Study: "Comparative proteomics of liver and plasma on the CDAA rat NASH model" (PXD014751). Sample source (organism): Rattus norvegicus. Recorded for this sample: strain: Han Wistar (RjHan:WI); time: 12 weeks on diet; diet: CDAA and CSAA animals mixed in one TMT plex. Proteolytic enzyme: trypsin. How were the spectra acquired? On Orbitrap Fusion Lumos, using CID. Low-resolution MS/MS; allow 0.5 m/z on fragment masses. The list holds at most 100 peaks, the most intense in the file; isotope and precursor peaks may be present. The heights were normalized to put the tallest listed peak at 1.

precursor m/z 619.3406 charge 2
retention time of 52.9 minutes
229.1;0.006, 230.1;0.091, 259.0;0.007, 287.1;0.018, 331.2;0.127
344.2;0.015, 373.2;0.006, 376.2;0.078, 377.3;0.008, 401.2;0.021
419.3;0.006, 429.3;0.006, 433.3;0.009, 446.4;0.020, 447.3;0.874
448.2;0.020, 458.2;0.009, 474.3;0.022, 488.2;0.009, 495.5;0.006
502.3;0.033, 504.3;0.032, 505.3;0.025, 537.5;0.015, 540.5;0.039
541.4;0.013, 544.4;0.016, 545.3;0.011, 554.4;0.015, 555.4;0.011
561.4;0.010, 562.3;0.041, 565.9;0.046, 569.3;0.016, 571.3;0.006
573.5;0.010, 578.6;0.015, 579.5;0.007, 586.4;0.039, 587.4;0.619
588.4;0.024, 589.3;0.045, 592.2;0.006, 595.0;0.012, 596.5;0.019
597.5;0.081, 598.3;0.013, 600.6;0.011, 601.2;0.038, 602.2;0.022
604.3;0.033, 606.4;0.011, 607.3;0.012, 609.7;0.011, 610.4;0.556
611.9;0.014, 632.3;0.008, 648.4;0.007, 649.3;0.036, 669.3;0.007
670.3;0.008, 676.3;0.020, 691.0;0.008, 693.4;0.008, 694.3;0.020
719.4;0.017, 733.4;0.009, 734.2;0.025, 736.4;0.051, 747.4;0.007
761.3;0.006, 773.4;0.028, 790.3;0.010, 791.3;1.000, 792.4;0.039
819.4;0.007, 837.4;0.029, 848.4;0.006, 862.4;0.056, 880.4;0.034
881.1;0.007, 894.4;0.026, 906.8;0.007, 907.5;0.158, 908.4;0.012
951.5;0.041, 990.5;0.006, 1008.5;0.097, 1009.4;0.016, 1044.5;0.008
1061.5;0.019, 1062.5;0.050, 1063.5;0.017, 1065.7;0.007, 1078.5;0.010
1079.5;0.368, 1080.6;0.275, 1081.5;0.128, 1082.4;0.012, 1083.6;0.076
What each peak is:
791.3,b7
447.3,y2
610.4,precursor-H2O++
376.2,y1
862.4,b8
736.4,y5
589.3,b5
562.3,y3
951.5,y8
792.4,b7 13C
649.3,y4
502.3,b4
837.4,y6
773.4,b7-H2O
894.4,y7
474.3,a4
401.2,b3
676.3,b6
448.2,y2 13C
377.3,y1 13C
Peptide matches:
1. (+229.16)-GGGTSSDAK(+229.16) [0.99]
Mods: a TMT 6/10/11-plex tag on the N-terminus and a TMT 6/10/11-plex tag on K9
Calculated monoisotopic mass: 1236.6716 Da
Precursor mass error: -4.0 ppm
Intensity explained: 50%
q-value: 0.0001
Residues whose order the peaks leave open: none